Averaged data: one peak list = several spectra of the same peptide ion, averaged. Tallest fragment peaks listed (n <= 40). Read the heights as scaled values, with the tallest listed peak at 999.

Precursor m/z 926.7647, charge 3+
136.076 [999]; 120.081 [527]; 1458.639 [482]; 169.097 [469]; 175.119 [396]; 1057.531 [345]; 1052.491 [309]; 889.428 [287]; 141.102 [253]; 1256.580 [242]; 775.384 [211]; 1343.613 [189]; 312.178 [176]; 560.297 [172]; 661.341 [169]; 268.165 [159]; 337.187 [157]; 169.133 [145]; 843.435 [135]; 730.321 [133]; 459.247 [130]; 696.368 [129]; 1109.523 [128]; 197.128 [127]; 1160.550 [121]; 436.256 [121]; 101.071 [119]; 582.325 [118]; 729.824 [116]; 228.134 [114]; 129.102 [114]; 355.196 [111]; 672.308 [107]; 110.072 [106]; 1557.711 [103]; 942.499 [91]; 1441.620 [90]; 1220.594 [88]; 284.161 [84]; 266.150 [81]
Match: APVSVQN[Deamidated]FVDYVN[Deamidated]SGFYNNTTFHR [0.99]
Mods: deamidation on N7 and deamidation on N13
Explained intensity: 86%
Bonds covered: 16 of 23
Protein: Peptidyl-prolyl cis-trans isomerase A (ppiA, P0AFL3)
Location: 49-72
Labelled peaks: 101.071 imm. Q, 110.072 imm. H, 120.081 imm. F, 136.076 imm. Y, 141.102 a2, 169.097 b2, 169.133 internal-PV-CO, 175.119 y1, 197.128 internal-PV, 228.134 internal-VQ, 266.150 internal-PVS-H2O, 268.165 b3, 284.161 internal-PVS, 312.178 y2, 337.187 b4-H2O, 355.196 b4, 436.256 b5-H2O, 459.247 y3, 560.297 y4, 582.325 b6, 661.341 y5, 672.308 y11++, 729.824 y12++, 730.321 y12++ iso1, 775.384 y6, 889.428 y7, 1052.491 y8, 1256.580 y10, 1343.613 y11, 1441.620 y12-NH3, 1458.639 y12, 1557.711 y13

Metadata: The sample material stems from Escherichia coli. The peptide ions were fragmented by HCD.